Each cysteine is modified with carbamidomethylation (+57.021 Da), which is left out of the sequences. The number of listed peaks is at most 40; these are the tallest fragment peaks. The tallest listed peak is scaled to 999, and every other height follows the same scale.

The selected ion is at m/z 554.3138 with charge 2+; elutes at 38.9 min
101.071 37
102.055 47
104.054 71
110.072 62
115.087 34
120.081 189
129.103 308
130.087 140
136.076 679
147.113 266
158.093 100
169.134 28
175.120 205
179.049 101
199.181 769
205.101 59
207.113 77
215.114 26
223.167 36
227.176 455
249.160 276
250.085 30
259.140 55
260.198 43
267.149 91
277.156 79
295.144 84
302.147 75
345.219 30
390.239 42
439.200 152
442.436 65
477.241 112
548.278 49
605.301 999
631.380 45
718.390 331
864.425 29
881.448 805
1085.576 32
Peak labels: y1 = 175.120 | y5 = 477.241 | y6 = 548.278 | y7 = 605.301 | y8 = 718.390 | y9 = 881.448 | b2 = 227.176 | b3 = 390.239 | b6 = 631.380 | y1-NH3 = 158.093 | y2-NH3 = 215.114 | y3-NH3 = 302.147 | y9-NH3 = 864.425 | a2 = 199.181 | internal-IY-CO = 249.160 | internal-IY = 277.156 | Y immonium = 136.076
Peptide: IIYIGAGTSGR (secure)
Mods: none
Chemical formula: C49H82N14O15
Mass error: +4.2 ppm
Explained intensity: 71%
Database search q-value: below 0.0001
From protein: N-acetylmuramic acid 6-phosphate etherase (yfeU, A0A0B7GWM3)
Measured neutral mass: 1106.613 Da
Residues the ladder does not order: G7-G10

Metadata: The sample: material: cell pellet. Digestion of the proteins employed trypsin. Instrument used: Q Exactive.